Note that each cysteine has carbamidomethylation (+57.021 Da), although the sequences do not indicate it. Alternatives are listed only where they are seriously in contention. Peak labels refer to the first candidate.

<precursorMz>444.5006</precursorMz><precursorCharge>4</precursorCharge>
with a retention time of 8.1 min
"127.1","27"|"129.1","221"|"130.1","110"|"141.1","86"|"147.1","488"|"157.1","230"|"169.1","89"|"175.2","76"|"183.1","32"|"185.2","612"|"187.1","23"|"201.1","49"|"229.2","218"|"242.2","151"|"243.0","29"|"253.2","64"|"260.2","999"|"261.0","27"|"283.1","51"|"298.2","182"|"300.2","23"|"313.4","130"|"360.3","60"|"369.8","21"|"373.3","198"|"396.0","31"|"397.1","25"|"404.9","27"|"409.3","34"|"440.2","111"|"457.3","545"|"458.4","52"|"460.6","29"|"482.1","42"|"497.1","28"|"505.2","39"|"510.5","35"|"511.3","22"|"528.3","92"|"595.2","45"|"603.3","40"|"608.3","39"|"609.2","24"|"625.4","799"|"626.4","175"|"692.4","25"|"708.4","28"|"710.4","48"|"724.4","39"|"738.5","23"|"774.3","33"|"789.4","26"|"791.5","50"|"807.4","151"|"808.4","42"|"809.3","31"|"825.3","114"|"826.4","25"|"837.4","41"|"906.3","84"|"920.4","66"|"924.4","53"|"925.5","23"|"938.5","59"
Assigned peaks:
175.2 y1 +R
360.3 y3 +GK
457.3 y4 +P
528.3 y5 +A
625.4 y6 +P
313.4 y6²⁺
738.5 y7 +I
595.2 b5
298.2 b5²⁺
837.4 b7 +LE
938.5 b8 +T
157.1 y1-H2O
201.1 a2
229.2 b2 or y4²⁺
626.4 y6 M+1
Hits:
- LDQTHLETVIPAPGKR - very high
Monoisotopic mass: 1773.9737 Da
Error: -0.2 ppm

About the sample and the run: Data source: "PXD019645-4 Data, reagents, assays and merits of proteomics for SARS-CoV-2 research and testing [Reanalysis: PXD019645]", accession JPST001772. The enzyme used for digestion was trypsin. Instrument = Orbitrap Fusion Lumos. Expect fragment mass errors of up to 0.5 m/z.